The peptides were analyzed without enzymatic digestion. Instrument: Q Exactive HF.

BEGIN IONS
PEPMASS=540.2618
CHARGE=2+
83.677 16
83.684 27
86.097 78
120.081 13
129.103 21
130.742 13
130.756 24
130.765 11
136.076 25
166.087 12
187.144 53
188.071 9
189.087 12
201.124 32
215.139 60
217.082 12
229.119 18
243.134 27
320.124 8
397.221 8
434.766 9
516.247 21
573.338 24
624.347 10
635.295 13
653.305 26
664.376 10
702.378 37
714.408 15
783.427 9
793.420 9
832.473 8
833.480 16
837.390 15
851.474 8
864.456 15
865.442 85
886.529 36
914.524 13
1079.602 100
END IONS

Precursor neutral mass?
That works out to 1078.509 Da: (m/z − 1.00728) × 2.

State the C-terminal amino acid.
It is tryptophan (W).

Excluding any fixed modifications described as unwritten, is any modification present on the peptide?
No.

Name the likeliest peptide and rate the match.
IESPHPVDW (confidence 99%)

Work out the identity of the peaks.
86.097: imm L/I
215.139: a2
243.134: b2
320.124: y2
516.247: y4
635.295: y5-H2O
653.305: y5
837.390: y7

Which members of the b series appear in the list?
b2.

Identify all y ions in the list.
y2, y4, y5 and y7.